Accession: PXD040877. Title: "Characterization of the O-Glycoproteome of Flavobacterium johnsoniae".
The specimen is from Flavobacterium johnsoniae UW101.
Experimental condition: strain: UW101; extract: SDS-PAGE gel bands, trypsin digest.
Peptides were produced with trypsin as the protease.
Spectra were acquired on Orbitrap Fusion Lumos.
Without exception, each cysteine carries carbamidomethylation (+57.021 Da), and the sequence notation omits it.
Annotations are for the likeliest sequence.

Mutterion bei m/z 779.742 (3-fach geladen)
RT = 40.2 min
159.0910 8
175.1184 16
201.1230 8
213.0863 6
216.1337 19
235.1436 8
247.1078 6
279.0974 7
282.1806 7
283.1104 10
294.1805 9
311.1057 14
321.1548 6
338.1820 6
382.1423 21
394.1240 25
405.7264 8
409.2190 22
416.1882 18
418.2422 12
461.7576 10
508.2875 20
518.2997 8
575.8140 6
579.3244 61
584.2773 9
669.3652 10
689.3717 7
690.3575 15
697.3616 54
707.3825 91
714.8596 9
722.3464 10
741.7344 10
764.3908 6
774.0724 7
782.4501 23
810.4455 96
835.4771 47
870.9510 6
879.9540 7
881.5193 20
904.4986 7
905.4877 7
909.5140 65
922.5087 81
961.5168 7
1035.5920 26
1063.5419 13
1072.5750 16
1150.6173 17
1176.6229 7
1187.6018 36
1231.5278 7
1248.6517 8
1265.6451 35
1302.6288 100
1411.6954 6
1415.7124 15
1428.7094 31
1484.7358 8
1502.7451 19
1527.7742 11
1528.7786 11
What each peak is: [(175.1184, "y1"), (201.1230, "int. LS"), (216.1337, "int. SK"), (279.0974, "int. YD"), (282.1806, "int. PAL"), (321.1548, "y2-NH3"), (338.1820, "y2"), (394.1240, "int. YDD"), (405.7264, "b8²⁺"), (409.2190, "y3"), (416.1882, "b4"), (418.2422, "y7²⁺"), (461.7576, "y8²⁺"), (508.2875, "y4"), (518.2997, "y9²⁺"), (575.8140, "y10²⁺"), (579.3244, "y5"), (584.2773, "b6"), (669.3652, "a7"), (690.3575, "y6-NH3"), (697.3616, "b7"), (707.3825, "y6"), (714.8596, "y12²⁺"), (764.3908, "y13²⁺"), (774.0724, "precursor-NH3³⁺"), (782.4501, "a8"), (810.4455, "b8"), (835.4771, "y7"), (870.9510, "b16-H2O²⁺"), (879.9540, "b16²⁺"), (881.5193, "a9"), (904.4986, "y8-H2O"), (905.4877, "y8-NH3"), (909.5140, "b9"), (922.5087, "y8"), (961.5168, "y17²⁺"), (1035.5920, "y9"), (1072.5750, "b10"), (1150.6173, "y10"), (1187.6018, "b11"), (1265.6451, "y11"), (1302.6288, "b12"), (1411.6954, "y12-NH3"), (1415.7124, "b13"), (1428.7094, "y12"), (1484.7358, "b14-H2O"), (1502.7451, "b14"), (1527.7742, "y13"), (1528.7786, "y13 iso1")]
Proposed peptide: DSGRPALIVYDDLSKQAVAYR
Estimated confidence: secure, 99%
Modifications: none
Chemical formula: C103H165N29O33
Explained intensity: 89%
Cleavages seen: 16 of 20
Observed mass: 2336.204 Da